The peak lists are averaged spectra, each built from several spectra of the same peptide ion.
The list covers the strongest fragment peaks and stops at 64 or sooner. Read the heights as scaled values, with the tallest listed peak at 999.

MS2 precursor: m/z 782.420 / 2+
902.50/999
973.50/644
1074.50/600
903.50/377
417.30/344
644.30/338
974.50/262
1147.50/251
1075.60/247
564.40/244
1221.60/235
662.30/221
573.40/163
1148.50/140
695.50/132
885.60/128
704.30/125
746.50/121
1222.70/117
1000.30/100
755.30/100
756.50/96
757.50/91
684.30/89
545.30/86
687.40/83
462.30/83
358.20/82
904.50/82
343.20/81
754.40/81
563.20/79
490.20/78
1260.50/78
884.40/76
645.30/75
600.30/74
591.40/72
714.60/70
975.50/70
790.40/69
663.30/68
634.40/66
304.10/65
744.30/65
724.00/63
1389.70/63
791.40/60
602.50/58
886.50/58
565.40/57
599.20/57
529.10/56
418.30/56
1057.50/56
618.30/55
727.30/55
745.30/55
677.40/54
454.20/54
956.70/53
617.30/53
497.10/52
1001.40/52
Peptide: VGWFTAQPLFIER, probability 0.99
PTMs: none
Molecular formula: C76H110N18O18
Protein: Aromatic amino acid aminotransferase C56E4.03 (SPAC56E4.03, O14192)
Residues: 305-317
Organism: Schizosaccharomyces pombe
Residues the ladder does not order: V1-G2, E12-R13
Assigned peaks:
m/z 304.10: y2
m/z 343.20: b3
m/z 417.30: y3
m/z 418.30: y3 isotope
m/z 462.30: a4
m/z 490.20: b4
m/z 563.20: a5
m/z 564.40: y4
m/z 565.40: y4 isotope
m/z 573.40: b5-H2O
m/z 591.40: b5
m/z 644.30: b6-H2O
m/z 645.30: b6-H2O isotope
m/z 662.30: b6
m/z 663.30: b6 isotope
m/z 677.40: y5
m/z 695.50: y11-H2O++
m/z 704.30: y11++
m/z 790.40: b7
m/z 884.40: y7-H2O
m/z 902.50: y7
m/z 903.50: y7 isotope
m/z 973.50: y8
m/z 974.50: y8 isotope
m/z 1000.30: b9
m/z 1001.40: b9 isotope
m/z 1057.50: y9-NH3
m/z 1074.50: y9
m/z 1075.60: y9 isotope
m/z 1147.50: b10
m/z 1148.50: b10 isotope
m/z 1221.60: y10
m/z 1222.70: y10 isotope
m/z 1260.50: b11

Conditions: Species: Schizosaccharomyces pombe. Fragmentation technique: CID. Low-resolution MS/MS; allow 0.5 m/z on fragment masses.